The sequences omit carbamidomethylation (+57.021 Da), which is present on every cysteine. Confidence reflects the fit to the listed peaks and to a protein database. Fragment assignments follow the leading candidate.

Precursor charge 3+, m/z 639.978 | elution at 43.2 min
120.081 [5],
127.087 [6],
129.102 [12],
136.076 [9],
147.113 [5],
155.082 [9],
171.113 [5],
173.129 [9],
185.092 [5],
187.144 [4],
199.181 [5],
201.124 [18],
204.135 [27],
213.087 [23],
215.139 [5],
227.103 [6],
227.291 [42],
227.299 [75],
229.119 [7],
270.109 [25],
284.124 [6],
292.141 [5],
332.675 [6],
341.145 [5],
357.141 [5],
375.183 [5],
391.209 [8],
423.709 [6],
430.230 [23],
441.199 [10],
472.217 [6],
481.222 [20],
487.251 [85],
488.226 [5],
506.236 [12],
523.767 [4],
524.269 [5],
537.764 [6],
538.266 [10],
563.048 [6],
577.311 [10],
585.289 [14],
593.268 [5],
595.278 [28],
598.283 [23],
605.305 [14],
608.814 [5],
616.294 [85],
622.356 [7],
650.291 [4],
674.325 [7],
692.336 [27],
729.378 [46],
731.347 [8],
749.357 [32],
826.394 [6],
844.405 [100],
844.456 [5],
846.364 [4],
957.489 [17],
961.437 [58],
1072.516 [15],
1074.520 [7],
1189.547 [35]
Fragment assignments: y1 +K 147.113, y2 +G 204.135, y4 +PE 430.230, y5 +G 487.251, y6 +E 616.294, y7 +I 729.378, y8 +D 844.405, y9 +I 957.489, y10 +D 1072.516, y11++ +P 585.289, b2 +GP 155.082, b3 +H 292.141, b4 +V 391.209, b5 +D 506.236, b6 +V 605.305, b7 +S 692.336, b8 +G 749.357, b8++ 375.183, b9++ +P 423.709, b10 +D 961.437, b10++ 481.222, b11 +I 1074.520, b11++ 537.764, b12 +D 1189.547, b12++ 595.278, y1-H2O 129.102, y6-H2O 598.283, y8-H2O 826.394, b5-H2O 488.226, b7-H2O 674.325, b8-H2O 731.347, b10-H2O++ 472.217, a2 127.087, a6 577.311, int(PD-CO) 185.092, int(DI-CO) 201.124, int(PD) 213.087, int(PE) 227.103, int(DI) 229.119, int(GPD) 270.109, int(EGP) 284.124, int(GPEG) 341.145, int(SGPD) 357.141, int(PDID) 441.199
Putative peptide: GPHVDVSGPDIDIEGPEGK
Chance of being right: 0.99
Chemical formula: C82H128N22O31 | Share of listed intensity explained: 80% | Taxon: Homo sapiens | Neutral mass: 1916.912 Da

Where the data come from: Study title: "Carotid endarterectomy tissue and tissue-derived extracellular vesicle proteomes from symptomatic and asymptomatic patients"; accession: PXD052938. Biological source: Homo sapiens. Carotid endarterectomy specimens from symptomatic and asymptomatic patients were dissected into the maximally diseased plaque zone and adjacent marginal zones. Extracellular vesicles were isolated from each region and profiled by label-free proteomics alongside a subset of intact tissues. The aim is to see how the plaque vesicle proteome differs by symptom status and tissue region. The proteins had been digested by trypsin. Instrument: Orbitrap Exploris 480, HCD.